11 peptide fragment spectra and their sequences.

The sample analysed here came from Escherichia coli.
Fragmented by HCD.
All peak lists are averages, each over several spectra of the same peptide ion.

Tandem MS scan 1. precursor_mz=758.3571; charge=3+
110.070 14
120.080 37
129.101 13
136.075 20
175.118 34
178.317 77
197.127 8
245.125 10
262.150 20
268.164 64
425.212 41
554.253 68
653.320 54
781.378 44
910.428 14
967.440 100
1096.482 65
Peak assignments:
ion	m/z
y8	967.440
y4	554.253
y9	1096.482
b3-H2O	268.164
y5	653.320
y6	781.378
y3	425.212
immonium F	120.080
y1	175.118
y2	262.150
immonium Y	136.075
y7	910.428
y2-NH3	245.125
Possible sequences:
1. ATIVN(deam)AGSSDFLEGEQVEYSR [0.90]

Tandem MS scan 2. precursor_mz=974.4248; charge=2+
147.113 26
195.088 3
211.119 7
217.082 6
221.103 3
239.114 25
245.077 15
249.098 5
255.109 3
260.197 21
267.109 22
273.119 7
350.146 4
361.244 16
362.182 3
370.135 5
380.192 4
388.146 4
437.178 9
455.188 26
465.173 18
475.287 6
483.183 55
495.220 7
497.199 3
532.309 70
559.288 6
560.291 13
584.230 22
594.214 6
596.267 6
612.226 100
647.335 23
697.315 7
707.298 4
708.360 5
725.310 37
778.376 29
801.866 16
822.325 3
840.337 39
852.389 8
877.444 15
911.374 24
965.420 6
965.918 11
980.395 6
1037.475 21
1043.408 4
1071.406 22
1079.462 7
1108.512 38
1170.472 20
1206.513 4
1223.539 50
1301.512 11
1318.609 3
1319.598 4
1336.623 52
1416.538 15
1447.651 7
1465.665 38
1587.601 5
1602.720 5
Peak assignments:
ion	m/z
b5	612.226
y5	532.309
b4	483.183
y12	1336.623
y11	1223.539
b7	840.337
y10	1108.512
y13	1465.665
b6	725.310
y7	778.376
a4	455.188
y1	147.113
int(TH)	239.114
b8	911.374
y6	647.335
int(HE)	267.109
b9	1071.406
a5	584.230
y2	260.197
y9	1037.475
b10	1170.472
b4-H2O	465.173
y3	361.244
y14 2+	801.866
b12	1416.538
y8	877.444
b2	245.077
precursor-NH3 2+	965.918
b11	1301.512
y15 2+	852.389
int(HELD)	495.220
int(TH-CO)	211.119
int(GNT)	273.119
a6	697.315
y13-H2O	1447.651
precursor-H2O 2+	965.420
y4	475.287
b5-H2O	594.214
a2	217.082
int(HE-H2O)	249.098
y14	1602.720
b14	1587.601
b6-H2O	707.298
a9	1043.408
y12-NH3	1319.598
int(HEL)	380.192
int(DGNT)	388.146
y11-NH3	1206.513
y12-H2O	1318.609
int(GNT-H2O)	255.109
int(ETHE)	497.199
b7-H2O	822.325
int(TH-H2O)	221.103
int(HEL-H2O)	362.182
Possible sequences:
1. DETHELDAC(cam)VMDGNTLK [0.99]

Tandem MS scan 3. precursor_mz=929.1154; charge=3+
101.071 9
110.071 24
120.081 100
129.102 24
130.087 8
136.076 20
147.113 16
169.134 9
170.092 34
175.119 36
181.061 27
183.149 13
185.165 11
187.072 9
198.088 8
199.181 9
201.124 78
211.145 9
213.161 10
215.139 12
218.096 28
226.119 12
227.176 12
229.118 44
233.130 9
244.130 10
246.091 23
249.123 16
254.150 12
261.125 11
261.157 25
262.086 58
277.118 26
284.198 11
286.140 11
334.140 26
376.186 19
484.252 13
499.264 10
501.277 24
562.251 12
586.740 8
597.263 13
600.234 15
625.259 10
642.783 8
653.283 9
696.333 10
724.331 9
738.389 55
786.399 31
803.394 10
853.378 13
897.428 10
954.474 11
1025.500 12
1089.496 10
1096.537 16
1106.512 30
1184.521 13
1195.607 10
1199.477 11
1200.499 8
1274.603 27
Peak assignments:
ion	m/z
immonium F	120.081
a2	201.124
b2	229.118
y10	1106.512
y12	1274.603
int(FEG)	334.140
y2	261.157
y1-H2O	129.102
immonium H	110.071
b3	376.186
y1	147.113
int(APG)	226.119
b5	562.251
int(PGV)	254.150
int(LDG)	286.140
int(GLL)	284.198
y10-NH3	1089.496
y2-NH3	244.130
y5	653.283
y1-NH3	130.087
Possible sequences:
1. DLFEGLLVSDLDGHPAPGVAESW(kyn)DNK [0.90]

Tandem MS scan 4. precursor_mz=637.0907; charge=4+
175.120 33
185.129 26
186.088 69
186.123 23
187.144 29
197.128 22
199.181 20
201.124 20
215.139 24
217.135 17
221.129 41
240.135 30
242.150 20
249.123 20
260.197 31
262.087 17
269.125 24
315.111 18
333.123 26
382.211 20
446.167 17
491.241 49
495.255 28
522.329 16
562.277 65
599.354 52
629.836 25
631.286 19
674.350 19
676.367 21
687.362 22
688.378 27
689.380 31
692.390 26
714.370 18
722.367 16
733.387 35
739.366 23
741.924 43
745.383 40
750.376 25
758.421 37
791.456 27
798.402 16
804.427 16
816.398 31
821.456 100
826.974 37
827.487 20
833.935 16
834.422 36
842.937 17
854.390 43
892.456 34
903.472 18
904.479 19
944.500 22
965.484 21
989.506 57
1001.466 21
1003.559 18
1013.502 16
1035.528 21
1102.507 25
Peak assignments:
ion	m/z
y8	821.456
b2	186.088
y2	260.197
b10	1102.507
b9	1001.466
y8-NH3	804.427
y4	522.329
Possible sequences:
1. ANVESGKEWTKPGNLIGNGAYVLK [0.90]

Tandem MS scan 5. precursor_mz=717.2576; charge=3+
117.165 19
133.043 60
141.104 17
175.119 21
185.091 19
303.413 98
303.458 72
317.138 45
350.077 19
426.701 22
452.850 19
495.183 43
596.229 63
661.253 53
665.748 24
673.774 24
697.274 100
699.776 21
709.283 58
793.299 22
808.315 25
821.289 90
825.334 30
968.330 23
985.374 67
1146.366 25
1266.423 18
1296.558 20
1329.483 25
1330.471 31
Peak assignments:
ion	m/z
y5	697.274
b6	821.289
y7	985.374
y4	596.229
a1	133.043
b5	661.253
b2	317.138
y3	495.183
y10 13C	1330.471
y6	825.334
y10	1329.483
y6-NH3	808.315
y7-NH3	968.330
a6	793.299
y1	175.119
int(PS)	185.091
Possible sequences:
1. C(cam)RPSC(cam)C(cam)PSC(cam)C(cam)QTTC(cam)C(cam)R [0.99]

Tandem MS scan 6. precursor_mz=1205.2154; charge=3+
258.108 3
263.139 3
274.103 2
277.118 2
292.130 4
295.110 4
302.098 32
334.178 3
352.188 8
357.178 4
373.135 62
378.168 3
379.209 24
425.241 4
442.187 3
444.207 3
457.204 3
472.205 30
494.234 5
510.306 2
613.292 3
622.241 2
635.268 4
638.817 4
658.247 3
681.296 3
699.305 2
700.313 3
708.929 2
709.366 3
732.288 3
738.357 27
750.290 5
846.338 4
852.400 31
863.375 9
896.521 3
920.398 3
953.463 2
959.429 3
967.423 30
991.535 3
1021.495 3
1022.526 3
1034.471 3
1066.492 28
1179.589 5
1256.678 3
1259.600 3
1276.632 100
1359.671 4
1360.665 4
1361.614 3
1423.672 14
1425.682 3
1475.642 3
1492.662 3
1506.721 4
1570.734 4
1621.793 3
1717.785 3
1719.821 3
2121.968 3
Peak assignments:
ion	m/z
y11	1276.632
b4	373.135
b3	302.098
y7	852.400
b5	472.205
y8	967.423
y9	1066.492
y6	738.357
y3	379.209
y12	1423.672
b8	863.375
y4	494.234
y10	1179.589
b7	750.290
y12-CH4SO 13C	1360.665
y13	1570.734
int(DAAV)	357.178
int(FM(ox))	295.110
int(PIVD)	425.241
y11 2+	638.817
y12-CH4SO	1359.671
b6	635.268
y13-CH4SO	1506.721
int(AVY)	334.178
b15-NH3	1475.642
a5	444.207
y14	1717.785
b7-H2O	732.288
int(VYD)	378.168
b15	1492.662
y18	2121.968
int(VY)	263.139
b9	920.398
y11-NH3	1259.600
int(DAA)	258.108
a3	274.103
Possible sequences:
1. DDAAVYDLGN(deam)GTSVISTTDFFM(ox)PIVDNPFDFGR [0.99]

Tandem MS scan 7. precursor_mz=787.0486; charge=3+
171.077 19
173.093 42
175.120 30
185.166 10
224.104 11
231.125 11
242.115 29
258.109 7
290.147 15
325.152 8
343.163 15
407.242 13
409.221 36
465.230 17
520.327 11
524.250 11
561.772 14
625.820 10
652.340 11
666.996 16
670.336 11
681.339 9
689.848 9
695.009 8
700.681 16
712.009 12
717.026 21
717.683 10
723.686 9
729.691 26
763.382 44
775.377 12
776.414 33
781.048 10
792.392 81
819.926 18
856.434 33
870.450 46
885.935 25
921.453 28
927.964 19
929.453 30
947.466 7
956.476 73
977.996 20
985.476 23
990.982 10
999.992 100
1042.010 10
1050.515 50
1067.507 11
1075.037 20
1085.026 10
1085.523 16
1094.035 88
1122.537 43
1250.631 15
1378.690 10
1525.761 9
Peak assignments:
ion	m/z
y17 2+	999.992
y19 2+	1094.035
y16 2+	956.476
y18 2+	1050.515
y14 2+	870.450
y12 2+	763.382
y9	1122.537
b2	173.093
y3	409.221
y7	856.434
y1	175.120
b3-H2O	242.115
y19 3+	729.691
y8	985.476
y15 2+	927.964
y13 2+	819.926
y18 3+	700.681
y19-NH3 2+	1085.523
b4-H2O	343.163
y10	1250.631
y9 2+	561.772
y5	652.340
y4	524.250
y19-H2O 2+	1085.026
y11	1378.690
y10 2+	625.820
precursor-H2O 3+	781.048
y17-H2O 2+	990.982
y18-NH3 2+	1042.010
y11 2+	689.848
y12	1525.761
y11-NH3 2+	681.339
y16-H2O 2+	947.466
Possible sequences:
1. ATSTSGDTLFQKHEGFKDAYR [0.99]

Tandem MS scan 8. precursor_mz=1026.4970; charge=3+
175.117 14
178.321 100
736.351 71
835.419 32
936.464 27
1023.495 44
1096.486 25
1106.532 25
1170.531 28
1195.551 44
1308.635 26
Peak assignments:
ion	m/z
y7	736.351
b11	1195.551
y10	1023.495
y8	835.419
y11	1170.531
y9	936.464
b12	1308.635
b10	1096.486
y11-CH4SO	1106.532
y1	175.117
Possible sequences:
1. DKGYLM(ox)SGDLVIVTQGDVM(ox)STVGSTNTTR [0.90]

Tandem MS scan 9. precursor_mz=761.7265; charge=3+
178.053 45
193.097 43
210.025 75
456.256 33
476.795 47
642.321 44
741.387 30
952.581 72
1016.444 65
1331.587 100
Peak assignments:
ion	m/z
b12	1331.587
y8	952.581
b9	1016.444
y8 2+	476.795
b6	642.321
b4	456.256
b7	741.387
Possible sequences:
1. ARIDGEVC(cam)DLSDPPKLELQK [0.90]

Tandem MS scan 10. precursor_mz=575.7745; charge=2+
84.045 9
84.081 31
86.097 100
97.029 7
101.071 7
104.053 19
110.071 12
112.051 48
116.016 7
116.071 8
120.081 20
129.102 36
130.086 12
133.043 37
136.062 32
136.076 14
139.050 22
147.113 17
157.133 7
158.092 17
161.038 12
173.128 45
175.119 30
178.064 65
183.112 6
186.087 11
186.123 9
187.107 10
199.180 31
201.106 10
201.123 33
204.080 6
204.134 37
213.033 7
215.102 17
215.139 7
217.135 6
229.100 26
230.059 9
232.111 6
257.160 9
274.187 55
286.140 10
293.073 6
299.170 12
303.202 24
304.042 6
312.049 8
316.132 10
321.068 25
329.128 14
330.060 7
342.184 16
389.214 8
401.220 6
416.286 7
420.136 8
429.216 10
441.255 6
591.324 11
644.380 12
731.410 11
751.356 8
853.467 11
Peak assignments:
ion	m/z
immonium L/I	86.097
y2	204.134
a1	133.043
y1-H2O	129.102
immonium K-NH3	84.081
b2	321.068
y3	303.202
immonium M	104.053
y1	147.113
int(PMI)	342.184
y1-NH3	130.086
y6	644.380
y7	731.410
int(SPM)	316.132
int(SPMI)	429.216
y2-NH3	187.107
y2-H2O	186.123
b3	420.136
y4	416.286
int(PMIV)	441.255
a2	293.073
int(MIVG)	401.220
Possible sequences:
1. C(cam)C(cam)VSPMIVGK [0.99]

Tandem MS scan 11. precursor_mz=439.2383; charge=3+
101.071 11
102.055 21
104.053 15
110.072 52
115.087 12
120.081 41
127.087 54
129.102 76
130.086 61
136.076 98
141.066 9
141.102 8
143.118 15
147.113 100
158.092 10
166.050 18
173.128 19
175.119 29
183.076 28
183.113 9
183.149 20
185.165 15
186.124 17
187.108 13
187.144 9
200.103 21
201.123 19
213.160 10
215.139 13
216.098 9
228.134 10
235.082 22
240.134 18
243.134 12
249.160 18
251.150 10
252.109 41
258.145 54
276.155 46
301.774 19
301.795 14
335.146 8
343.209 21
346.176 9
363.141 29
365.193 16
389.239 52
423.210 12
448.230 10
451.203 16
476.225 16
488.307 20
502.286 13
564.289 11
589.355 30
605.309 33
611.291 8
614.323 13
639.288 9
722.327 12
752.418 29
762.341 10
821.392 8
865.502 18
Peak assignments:
ion	m/z
y1	147.113
immonium Y	136.076
y1-H2O	129.102
y1-NH3	130.086
y2-H2O	258.145
immonium H	110.072
y3	389.239
y2	276.155
int(NH)	252.109
y5	589.355
y6	752.418
b2-NH3	183.076
immonium E	102.055
b2	200.103
y4	488.307
int(TV-CO)	173.128
int(TV)	201.123
y7	865.502
int(NHL)	365.193
b4	451.203
int(VL-CO)	185.165
int(LE-CO)	215.139
y10-NH3 2+	614.323
int(LE)	243.134
a4	423.210
b5	564.289
immonium Q	101.071
int(VL)	213.160
int(HL)	251.150
int(TV-H2O)	183.113
Possible sequences:
1. AQNHLYTVLEK [0.99]